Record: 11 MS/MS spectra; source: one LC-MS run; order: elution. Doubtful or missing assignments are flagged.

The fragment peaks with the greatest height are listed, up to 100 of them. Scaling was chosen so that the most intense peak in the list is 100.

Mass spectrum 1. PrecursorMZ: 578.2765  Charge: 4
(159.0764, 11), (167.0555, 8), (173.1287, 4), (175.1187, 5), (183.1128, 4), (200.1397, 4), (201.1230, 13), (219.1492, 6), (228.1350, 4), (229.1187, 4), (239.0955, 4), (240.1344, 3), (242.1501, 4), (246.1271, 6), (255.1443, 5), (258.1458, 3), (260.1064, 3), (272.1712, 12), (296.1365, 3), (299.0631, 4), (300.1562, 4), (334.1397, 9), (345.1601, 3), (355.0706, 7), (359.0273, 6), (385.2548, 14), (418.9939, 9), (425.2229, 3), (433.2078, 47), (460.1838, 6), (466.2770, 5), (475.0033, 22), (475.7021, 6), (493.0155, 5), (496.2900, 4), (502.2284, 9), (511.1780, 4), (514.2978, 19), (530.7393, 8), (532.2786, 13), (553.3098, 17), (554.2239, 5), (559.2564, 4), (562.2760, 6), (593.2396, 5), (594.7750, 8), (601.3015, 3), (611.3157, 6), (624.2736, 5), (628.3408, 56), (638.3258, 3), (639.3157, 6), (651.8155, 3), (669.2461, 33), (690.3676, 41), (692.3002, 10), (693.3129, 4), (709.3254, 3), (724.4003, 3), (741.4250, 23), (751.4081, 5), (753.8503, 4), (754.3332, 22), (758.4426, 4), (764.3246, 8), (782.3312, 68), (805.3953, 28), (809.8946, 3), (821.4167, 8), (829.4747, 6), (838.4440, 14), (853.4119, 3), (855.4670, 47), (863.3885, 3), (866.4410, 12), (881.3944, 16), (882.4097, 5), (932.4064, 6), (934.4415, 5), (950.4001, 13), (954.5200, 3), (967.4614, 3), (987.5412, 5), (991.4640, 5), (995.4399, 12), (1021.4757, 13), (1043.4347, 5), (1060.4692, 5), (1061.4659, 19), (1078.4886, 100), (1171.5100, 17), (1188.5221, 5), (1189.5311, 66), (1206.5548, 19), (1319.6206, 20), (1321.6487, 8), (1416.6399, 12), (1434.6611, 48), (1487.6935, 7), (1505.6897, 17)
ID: (+57.02)-VFEVC(+57.02)LADLQGSEDHSYRK (0.65) or VFE(+57.02)VC(+57.02)LADLQGSEDHSYRK (0.05) or something unlisted (0.30)
Too few site-determining ions to place the modification firmly.
Precursor neutral mass: 2309.077 Da
Explained peaks, taking the likeliest candidate: {"466.28": "y3", "553.31": "y4", "690.37": "y5", "934.44": "y7", "1021.48": "y8", "1078.49": "y9", "1206.55": "y10", "1319.62": "y11", "1434.66": "y12", "809.89": "y14 2+", "433.21": "b3", "532.28": "b4", "692.30": "b5", "805.40": "b6", "991.46": "b8", "1505.69": "b13", "502.23": "y8-H2O 2+", "1060.47": "y9-H2O", "1061.47": "y9-NH3", "530.74": "y9-H2O 2+", "1188.52": "y10-H2O", "1189.53": "y10-NH3", "594.78": "y10-H2O 2+", "651.82": "y11-NH3 2+", "1416.64": "y12-H2O", "709.33": "y12-NH3 2+", "881.39": "y15-NH3 2+", "1487.69": "b13-H2O", "995.44": "b17-H2O 2+", "201.12": "int EV-CO", "229.12": "int EV", "242.15": "int LQ", "260.11": "int VC(+57.02)", "300.16": "int LAD", "345.16": "int C(+57.02)LA", "460.18": "int C(+57.02)LAD"}

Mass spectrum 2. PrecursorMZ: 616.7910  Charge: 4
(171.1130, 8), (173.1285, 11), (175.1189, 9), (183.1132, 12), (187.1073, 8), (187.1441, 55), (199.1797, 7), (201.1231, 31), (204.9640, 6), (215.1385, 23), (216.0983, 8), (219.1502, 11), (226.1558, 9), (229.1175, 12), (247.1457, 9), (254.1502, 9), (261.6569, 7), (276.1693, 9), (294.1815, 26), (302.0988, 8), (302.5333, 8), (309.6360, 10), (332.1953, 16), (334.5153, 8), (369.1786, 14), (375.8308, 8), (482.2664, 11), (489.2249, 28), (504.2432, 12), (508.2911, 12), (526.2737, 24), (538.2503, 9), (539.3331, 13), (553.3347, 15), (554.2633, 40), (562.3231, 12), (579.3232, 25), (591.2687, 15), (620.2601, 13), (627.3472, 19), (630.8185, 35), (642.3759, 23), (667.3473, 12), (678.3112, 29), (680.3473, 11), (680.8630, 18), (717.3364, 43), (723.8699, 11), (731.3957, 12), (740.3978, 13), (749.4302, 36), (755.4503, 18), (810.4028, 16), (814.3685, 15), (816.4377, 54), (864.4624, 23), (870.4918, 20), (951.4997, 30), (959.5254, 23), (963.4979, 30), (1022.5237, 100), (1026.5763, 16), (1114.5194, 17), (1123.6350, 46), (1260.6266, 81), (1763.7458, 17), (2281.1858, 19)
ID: RM(+15.99)GQEVEGDSVGDE(+57.02)FKGYIFK (0.15) or RM(+15.99)GQEVEGDSVGD(+57.02)EFKGYIFK (0.15) or something unlisted (0.70)
Too few site-determining ions to place the modification firmly.
Precursor neutral mass: 2463.135 Da
Explained peaks, taking the likeliest candidate: {"294.18": "y2", "627.35": "y5", "755.45": "y6", "1260.63": "y10", "630.82": "y10 2+", "680.35": "y11 2+", "723.87": "y12 2+", "489.22": "b4", "309.64": "b5 2+", "717.34": "b6", "276.17": "y2-H2O", "302.10": "int EGD"}

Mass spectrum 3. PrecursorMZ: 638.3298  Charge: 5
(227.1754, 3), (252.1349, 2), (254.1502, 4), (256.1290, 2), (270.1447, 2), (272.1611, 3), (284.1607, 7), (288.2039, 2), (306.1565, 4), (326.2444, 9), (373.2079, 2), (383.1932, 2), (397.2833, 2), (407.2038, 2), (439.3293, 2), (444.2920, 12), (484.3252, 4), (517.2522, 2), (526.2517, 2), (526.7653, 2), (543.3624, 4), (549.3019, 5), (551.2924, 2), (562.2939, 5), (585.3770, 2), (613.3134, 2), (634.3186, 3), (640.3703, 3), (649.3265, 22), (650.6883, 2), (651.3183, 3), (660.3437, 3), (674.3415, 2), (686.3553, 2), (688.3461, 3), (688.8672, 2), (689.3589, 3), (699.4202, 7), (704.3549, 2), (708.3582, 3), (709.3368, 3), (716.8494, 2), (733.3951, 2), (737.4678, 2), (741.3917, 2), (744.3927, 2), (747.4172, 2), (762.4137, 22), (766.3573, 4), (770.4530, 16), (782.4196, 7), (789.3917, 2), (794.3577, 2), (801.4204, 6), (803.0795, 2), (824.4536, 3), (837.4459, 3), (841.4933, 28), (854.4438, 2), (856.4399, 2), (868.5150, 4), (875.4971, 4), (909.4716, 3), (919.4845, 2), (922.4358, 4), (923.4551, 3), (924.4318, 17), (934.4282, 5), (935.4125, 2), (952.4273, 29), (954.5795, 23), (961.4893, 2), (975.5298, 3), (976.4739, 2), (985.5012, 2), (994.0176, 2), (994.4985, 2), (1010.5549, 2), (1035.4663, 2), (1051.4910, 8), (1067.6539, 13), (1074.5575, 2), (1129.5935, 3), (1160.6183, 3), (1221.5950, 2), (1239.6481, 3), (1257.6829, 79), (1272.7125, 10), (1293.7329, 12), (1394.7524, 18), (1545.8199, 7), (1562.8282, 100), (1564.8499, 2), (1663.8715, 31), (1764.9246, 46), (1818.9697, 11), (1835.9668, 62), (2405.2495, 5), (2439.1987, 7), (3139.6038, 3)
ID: GTLEGHNGWVTSLATTPAHPD(+57.02)LLLSGSRDK (0.70) or something unlisted (0.30)
Precursor neutral mass: 3186.613 Da
Explained peaks: {"562.29": "y5", "649.33": "y6", "762.41": "y7", "875.50": "y8", "1160.62": "y10", "1257.68": "y11", "1394.75": "y12", "733.40": "y13 2+", "1562.83": "y14", "1663.87": "y15", "1764.92": "y16", "1835.97": "y17", "272.16": "b3", "709.34": "b7", "766.36": "b8", "952.43": "b9", "1051.49": "b10", "526.25": "b10 2+", "744.39": "y7-H2O", "688.87": "y12-H2O 2+", "689.36": "y12-NH3 2+", "1545.82": "y14-NH3", "909.47": "y17-H2O 2+", "2405.25": "y22-NH3", "254.15": "b3-H2O", "383.19": "b4-H2O", "934.43": "b9-H2O", "935.41": "b9-NH3", "517.25": "b10-H2O 2+", "924.43": "a9", "227.18": "int LL", "252.13": "int TPA-H2O", "270.14": "int TPA", "306.16": "int PAH", "373.21": "int TSLA", "407.20": "int TPAH", "688.35": "int PAHPD(+57.02)L"}

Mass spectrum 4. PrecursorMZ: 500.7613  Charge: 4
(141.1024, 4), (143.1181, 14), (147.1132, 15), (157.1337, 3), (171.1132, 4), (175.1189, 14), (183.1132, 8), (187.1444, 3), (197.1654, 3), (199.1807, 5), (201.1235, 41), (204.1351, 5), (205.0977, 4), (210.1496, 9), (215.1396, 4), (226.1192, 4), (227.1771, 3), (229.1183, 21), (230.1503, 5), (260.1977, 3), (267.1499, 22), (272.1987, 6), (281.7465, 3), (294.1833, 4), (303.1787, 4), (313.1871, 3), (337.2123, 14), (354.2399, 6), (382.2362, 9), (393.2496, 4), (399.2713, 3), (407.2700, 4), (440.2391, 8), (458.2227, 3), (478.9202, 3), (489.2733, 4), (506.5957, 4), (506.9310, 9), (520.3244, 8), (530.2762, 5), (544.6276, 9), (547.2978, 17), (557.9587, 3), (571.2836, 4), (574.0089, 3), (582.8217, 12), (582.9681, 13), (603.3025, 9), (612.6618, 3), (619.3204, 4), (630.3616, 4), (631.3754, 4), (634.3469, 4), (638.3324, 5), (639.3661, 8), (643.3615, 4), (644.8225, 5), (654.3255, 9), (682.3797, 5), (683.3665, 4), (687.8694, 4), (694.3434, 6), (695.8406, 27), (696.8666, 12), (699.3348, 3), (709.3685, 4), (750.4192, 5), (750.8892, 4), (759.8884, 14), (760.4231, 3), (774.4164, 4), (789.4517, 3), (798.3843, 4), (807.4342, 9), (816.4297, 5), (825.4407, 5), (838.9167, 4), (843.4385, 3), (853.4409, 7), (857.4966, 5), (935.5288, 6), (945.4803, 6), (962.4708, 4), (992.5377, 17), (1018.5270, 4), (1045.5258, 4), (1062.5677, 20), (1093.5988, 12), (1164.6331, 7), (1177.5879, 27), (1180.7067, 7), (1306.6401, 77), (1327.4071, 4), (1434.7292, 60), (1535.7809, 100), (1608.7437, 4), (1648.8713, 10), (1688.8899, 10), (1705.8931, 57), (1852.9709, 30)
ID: FFGLTKEDD(+57.02)VRDFVVR (0.45) or FFGLTKEDDVRD(+57.02)FVVR (0.25) or something unlisted (0.30)
Too few site-determining ions to place the modification firmly.
Precursor neutral mass: 1999.016 Da
Explained peaks, taking the likeliest candidate: {"175.12": "y1", "520.32": "y4", "1062.57": "y8", "1177.59": "y9", "1306.64": "y10", "1434.73": "y11", "478.92": "y11 3+", "1535.78": "y12", "1648.87": "y13", "1705.89": "y14", "853.44": "y14 2+", "1852.97": "y15", "774.42": "y6-NH3", "1045.53": "y8-NH3", "644.82": "y10-H2O 2+", "709.37": "y11-NH3 2+", "759.89": "y12-NH3 2+", "816.43": "y13-NH3 2+", "1688.89": "y14-NH3", "267.15": "a2", "143.12": "int GL-CO", "171.11": "int GL", "187.14": "int LT-CO", "205.10": "int FG", "215.14": "int LT", "230.15": "int TK"}

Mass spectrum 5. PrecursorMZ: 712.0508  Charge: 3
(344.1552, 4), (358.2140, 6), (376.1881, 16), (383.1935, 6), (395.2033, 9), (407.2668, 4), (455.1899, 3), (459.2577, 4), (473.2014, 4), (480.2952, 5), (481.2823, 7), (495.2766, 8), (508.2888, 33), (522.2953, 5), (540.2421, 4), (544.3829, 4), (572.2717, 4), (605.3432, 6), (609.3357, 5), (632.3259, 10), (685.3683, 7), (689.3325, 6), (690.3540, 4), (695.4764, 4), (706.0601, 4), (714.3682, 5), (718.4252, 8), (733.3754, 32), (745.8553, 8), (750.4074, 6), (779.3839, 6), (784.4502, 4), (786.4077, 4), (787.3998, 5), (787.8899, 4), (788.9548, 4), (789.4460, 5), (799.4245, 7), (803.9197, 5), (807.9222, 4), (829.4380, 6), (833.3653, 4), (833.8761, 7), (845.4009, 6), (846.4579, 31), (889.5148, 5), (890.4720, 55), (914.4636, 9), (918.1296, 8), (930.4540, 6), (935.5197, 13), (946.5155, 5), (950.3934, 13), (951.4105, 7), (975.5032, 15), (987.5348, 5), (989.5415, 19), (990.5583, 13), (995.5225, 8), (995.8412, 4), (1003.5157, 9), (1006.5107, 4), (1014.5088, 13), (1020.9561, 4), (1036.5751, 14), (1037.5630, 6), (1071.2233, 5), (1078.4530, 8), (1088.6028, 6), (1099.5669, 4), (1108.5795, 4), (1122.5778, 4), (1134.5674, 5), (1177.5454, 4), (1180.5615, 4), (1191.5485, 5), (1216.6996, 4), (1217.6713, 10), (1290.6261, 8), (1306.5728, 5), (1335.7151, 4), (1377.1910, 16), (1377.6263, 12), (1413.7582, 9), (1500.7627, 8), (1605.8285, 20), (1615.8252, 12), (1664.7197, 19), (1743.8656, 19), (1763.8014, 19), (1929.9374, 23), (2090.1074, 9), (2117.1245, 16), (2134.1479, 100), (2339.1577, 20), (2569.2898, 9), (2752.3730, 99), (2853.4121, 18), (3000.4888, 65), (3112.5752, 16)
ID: (+57.02)-ANDTVKIDLATGKIDDFIK (0.30) or AND(+57.02)TVKIDLATGKIDDFIK (0.05) or something unlisted (0.65)
Too few site-determining ions to place the modification firmly.
Precursor neutral mass: 2133.131 Da
Explained peaks, taking the likeliest candidate: {"407.27": "y3", "522.30": "y4", "750.41": "y6", "935.52": "y8", "1036.58": "y9", "1335.72": "y12", "788.95": "y14 2+", "946.52": "y17 2+", "799.42": "b7", "914.46": "b8", "733.38": "y6-NH3", "459.26": "y8-H2O 2+", "540.24": "b5-H2O", "706.06": "precursor-H2O 3+", "2134.15": "precursor"}

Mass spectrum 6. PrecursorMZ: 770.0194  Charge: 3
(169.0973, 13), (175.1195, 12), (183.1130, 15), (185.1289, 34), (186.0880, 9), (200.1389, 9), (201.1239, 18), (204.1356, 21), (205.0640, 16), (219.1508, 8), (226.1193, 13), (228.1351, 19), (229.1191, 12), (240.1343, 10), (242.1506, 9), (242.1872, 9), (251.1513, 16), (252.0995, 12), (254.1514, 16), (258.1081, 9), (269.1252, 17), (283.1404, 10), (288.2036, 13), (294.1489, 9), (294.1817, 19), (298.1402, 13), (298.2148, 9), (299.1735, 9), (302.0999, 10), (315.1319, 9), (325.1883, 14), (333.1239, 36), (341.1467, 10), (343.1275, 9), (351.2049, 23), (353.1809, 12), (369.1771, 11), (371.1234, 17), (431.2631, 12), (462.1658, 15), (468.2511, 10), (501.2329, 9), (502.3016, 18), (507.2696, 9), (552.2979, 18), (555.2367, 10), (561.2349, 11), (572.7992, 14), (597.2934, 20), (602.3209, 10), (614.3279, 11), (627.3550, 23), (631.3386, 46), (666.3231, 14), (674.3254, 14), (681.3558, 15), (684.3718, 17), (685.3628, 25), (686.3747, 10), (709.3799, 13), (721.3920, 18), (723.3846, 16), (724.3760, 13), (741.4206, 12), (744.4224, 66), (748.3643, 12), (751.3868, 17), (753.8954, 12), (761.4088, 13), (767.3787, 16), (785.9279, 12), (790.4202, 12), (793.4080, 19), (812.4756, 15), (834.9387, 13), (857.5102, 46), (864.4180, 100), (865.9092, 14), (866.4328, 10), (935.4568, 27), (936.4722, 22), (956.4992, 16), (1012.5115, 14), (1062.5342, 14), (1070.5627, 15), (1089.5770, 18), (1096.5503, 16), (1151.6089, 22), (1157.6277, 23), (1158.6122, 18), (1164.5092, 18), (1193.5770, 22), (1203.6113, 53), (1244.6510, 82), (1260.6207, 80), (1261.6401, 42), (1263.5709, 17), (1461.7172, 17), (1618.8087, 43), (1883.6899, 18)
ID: M(+15.99)GQEVEGDSVGDEFKGYIFK(+57.02) (0.65) or something unlisted (0.35)
Precursor neutral mass: 2307.036 Da
Explained peaks: {"204.14": "y1", "351.20": "y2", "627.36": "y4", "684.37": "y5", "812.48": "y6", "1203.61": "y9", "1260.62": "y10", "205.06": "b2", "333.12": "b3", "462.17": "b4", "561.23": "b5", "1070.56": "y8-H2O", "865.91": "y15-NH3 2+", "269.13": "b3-CH4SO"}

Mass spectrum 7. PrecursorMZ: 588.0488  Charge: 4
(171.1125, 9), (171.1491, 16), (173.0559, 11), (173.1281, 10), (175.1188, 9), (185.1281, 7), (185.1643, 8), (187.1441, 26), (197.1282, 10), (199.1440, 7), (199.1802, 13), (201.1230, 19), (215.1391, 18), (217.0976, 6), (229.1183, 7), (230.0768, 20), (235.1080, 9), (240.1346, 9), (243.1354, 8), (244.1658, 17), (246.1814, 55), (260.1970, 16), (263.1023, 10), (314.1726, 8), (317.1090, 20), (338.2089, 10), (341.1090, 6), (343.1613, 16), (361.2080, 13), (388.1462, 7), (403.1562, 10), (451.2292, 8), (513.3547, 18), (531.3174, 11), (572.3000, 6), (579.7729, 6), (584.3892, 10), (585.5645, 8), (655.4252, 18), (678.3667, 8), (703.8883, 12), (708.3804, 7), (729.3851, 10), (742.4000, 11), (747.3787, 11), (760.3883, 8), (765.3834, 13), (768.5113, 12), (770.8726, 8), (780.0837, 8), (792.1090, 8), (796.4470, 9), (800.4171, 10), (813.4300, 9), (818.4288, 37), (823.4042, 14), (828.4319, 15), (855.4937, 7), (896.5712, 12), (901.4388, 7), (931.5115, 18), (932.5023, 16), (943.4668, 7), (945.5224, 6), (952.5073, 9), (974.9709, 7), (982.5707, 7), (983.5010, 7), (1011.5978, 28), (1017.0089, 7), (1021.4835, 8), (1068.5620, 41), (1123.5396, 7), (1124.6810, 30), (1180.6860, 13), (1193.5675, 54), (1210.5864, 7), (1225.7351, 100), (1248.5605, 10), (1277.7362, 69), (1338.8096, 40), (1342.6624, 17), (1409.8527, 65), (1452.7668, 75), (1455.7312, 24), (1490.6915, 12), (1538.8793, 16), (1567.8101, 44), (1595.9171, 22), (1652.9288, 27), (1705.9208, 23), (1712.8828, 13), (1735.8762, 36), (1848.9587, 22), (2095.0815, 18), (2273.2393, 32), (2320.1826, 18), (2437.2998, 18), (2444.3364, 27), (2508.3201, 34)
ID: ASNDLINKDFYHLS(+27.99)TAAVDVK (0.55) or ASNDLINKDFYHLST(+27.99)AAVDVK (0.35)
Too few site-determining ions to place the modification firmly.
Precursor neutral mass: 2348.166 Da
Explained peaks, taking the likeliest candidate: {"246.18": "y2", "361.21": "y3", "531.32": "y5", "818.43": "y8", "931.51": "y9", "1068.56": "y10", "747.38": "y13 2+", "1735.88": "y15", "1848.96": "y16", "388.15": "b4", "800.42": "y8-H2O", "901.44": "b16-NH3 2+"}

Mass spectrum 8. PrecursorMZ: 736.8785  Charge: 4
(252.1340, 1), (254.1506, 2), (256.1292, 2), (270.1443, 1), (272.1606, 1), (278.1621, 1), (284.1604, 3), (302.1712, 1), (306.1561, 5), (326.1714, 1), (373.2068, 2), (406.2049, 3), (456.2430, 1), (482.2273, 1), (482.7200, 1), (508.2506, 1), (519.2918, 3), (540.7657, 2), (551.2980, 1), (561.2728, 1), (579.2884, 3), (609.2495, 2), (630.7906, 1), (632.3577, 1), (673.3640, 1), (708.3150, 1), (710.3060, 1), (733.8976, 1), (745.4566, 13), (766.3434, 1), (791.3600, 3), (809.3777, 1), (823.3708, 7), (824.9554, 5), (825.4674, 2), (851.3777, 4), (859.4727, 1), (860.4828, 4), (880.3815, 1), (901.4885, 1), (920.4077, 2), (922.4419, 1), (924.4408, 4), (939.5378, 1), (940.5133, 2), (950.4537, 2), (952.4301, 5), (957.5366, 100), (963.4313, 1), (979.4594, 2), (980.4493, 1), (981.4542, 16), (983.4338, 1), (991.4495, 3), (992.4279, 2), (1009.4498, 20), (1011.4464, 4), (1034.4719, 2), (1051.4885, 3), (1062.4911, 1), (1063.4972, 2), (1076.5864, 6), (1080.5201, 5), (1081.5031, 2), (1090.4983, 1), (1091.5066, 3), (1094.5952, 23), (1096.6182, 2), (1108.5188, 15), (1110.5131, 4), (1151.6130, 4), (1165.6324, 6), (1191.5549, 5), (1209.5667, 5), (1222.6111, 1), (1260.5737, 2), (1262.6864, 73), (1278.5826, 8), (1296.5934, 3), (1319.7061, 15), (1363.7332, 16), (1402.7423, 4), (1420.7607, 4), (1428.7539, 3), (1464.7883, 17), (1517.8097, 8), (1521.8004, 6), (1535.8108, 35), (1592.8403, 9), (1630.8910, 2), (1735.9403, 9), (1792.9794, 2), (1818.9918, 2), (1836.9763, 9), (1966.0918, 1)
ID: GTLEGH(+57.02)NGWVTSLATTPAHPDLLLSGSR (0.45) or GTLE(+57.02)GHNGWVTSLATTPAHPDLLLSGSR (0.25) or something unlisted (0.30)
Too few site-determining ions to place the modification firmly.
Precursor neutral mass: 2943.485 Da
Explained peaks, taking the likeliest candidate: {"406.20": "y4", "519.29": "y5", "745.46": "y7", "860.48": "y8", "957.54": "y9", "1094.60": "y10", "1165.63": "y11", "1262.69": "y12", "1363.73": "y13", "1464.79": "y14", "1535.81": "y15", "824.96": "y16 2+", "1735.94": "y17", "1836.98": "y18", "272.16": "b3", "766.34": "b7", "823.37": "b8", "1009.45": "b9", "1108.52": "b10", "1209.57": "b11", "1296.59": "b12", "940.51": "y9-NH3", "1076.59": "y10-H2O", "673.36": "y13-H2O 2+", "1517.81": "y15-H2O", "1630.89": "y16-H2O", "859.47": "y17-H2O 2+", "254.15": "b3-H2O", "992.43": "b9-NH3", "1090.50": "b10-H2O", "1191.55": "b11-H2O", "1278.58": "b12-H2O", "981.45": "a9", "1080.52": "a10", "252.13": "int TPA-H2O", "270.14": "int TPA", "284.16": "int TSL-H2O", "302.17": "int TSL", "306.16": "int PAH", "326.17": "int PDL", "373.21": "int TSLA"}

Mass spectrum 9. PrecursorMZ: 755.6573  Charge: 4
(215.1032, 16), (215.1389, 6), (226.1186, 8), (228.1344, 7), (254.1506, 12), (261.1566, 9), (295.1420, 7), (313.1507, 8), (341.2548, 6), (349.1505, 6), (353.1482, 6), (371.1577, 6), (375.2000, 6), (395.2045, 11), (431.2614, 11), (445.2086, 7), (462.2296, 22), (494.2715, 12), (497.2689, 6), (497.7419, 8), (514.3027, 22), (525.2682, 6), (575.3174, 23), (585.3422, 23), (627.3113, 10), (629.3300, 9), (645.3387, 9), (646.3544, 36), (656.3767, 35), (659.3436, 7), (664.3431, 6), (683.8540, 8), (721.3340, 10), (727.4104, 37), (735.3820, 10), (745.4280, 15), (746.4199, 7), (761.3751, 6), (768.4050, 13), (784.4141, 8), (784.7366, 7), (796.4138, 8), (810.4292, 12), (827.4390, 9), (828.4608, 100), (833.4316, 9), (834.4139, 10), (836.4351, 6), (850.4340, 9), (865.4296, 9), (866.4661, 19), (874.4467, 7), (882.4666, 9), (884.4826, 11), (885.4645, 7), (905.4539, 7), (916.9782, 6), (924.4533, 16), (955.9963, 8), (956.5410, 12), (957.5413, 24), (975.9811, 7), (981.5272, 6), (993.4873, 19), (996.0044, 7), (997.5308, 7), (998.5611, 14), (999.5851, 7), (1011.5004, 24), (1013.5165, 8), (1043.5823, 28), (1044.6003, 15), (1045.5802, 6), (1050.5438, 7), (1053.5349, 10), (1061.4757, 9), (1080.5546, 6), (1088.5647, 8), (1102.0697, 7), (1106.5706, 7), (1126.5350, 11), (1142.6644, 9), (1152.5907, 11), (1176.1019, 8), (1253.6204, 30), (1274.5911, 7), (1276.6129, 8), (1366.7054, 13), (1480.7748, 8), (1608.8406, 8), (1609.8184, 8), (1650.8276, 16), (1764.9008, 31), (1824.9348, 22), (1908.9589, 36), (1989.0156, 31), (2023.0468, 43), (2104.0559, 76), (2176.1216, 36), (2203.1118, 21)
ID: LSH(+57.02)VSTGGGASLELLEGKDLPGVVALSNKN (0.70) or something unlisted (0.30)
Precursor neutral mass: 3018.600 Da
Explained peaks: {"261.16": "y2", "375.20": "y3", "462.23": "y4", "575.32": "y5", "646.35": "y6", "745.43": "y7", "998.56": "y10", "395.20": "b3", "494.27": "b4", "924.45": "b10", "1011.50": "b11", "1253.62": "b13", "627.31": "b13 2+", "1366.71": "b14", "683.85": "b14 2+", "1608.84": "b16", "833.43": "b17 2+", "1908.96": "b19", "2176.12": "b22", "1088.56": "b22 2+", "882.47": "b27 3+", "445.21": "y4-NH3", "629.33": "y6-NH3", "727.41": "y7-H2O", "884.48": "y9-NH3", "981.53": "y10-NH3", "664.34": "b6-H2O", "993.49": "b11-H2O", "1106.57": "b12-H2O", "254.15": "int PGV"}

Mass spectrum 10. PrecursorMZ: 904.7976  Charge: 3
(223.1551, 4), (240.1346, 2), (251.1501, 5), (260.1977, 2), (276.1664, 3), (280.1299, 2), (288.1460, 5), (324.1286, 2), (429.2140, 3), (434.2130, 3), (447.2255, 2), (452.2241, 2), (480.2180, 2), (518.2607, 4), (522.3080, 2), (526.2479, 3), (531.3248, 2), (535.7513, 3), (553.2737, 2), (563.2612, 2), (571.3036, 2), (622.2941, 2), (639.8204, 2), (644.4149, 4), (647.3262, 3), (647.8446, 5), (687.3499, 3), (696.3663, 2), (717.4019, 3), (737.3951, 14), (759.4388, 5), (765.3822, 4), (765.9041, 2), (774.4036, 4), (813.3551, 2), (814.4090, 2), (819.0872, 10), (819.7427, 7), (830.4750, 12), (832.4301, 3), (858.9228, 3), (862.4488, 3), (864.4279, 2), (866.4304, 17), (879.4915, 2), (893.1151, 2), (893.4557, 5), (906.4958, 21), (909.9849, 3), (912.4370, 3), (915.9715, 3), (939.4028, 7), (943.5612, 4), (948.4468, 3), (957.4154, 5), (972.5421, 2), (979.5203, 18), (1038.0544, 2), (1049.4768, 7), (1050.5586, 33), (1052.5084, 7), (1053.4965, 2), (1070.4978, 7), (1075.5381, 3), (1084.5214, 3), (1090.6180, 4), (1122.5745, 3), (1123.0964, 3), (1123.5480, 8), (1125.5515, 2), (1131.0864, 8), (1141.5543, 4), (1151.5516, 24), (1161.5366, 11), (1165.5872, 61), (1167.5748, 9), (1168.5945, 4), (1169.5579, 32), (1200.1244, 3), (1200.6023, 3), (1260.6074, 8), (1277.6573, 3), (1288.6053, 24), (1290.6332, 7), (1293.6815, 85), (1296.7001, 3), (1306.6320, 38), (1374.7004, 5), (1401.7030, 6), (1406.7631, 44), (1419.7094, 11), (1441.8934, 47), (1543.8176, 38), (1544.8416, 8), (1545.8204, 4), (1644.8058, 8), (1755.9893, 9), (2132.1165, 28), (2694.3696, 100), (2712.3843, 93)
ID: EKH(+57.02)EGGFDLVHIKDALENTFVTR (0.65) or something unlisted (0.35)
Precursor neutral mass: 2711.371 Da
Explained peaks: {"276.17": "y2", "522.31": "y4", "737.40": "y6", "866.43": "y7", "979.52": "y8", "1050.56": "y9", "1165.59": "y10", "1293.68": "y11", "1406.76": "y12", "1543.82": "y13", "1755.99": "y15", "1038.05": "y18 2+", "2132.12": "y19", "1131.09": "y20 2+", "819.09": "y21 3+", "452.22": "b3", "957.42": "b8", "1070.50": "b9", "535.75": "b9 2+", "1169.56": "b10", "1306.63": "b11", "1419.71": "b12", "774.40": "b13 2+", "1122.57": "y20-NH3 2+", "240.13": "b2-H2O", "434.21": "b3-H2O", "563.26": "b4-H2O", "939.40": "b8-H2O", "1151.55": "b10-H2O", "1288.61": "b11-H2O", "1401.70": "b12-H2O", "1644.81": "b14-H2O", "858.92": "b15-NH3 2+", "2712.38": "precursor", "223.16": "int HI-CO", "251.15": "int HI", "324.13": "int H(+57.02)E"}

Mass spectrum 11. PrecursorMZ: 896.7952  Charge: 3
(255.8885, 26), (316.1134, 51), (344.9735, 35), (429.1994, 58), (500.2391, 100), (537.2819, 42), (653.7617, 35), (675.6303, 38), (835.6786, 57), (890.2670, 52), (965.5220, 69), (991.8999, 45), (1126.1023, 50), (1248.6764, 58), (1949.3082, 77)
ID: (+27.99)-TADLAAGQWVAISGAGGGLGSLAVQYAR (0.40) or something unlisted (0.60)
Precursor neutral mass: 2687.364 Da
Explained peaks: {"537.28": "y4", "1248.68": "y13", "316.11": "b3", "429.20": "b4", "500.24": "b5"}

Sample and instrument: Sample source (organism): Candida albicans. The study develops mass spectrometry and bioinformatics pipelines to detect low-level amino acid misincorporation across the Candida albicans proteome. It compares a wild-type strain with an engineered strain that misincorporates leucine at high levels at CUG codons. Each lysate was split into 8 gel fractions, and the fractions were reinjected using exclusion lists. Sample conditions: strain: T0; genotype: wild type; material: cells; medium: YPD; time: exponential phase (OD 1.0-1.5). Digestion: trypsin. Spectrometer: Q Exactive.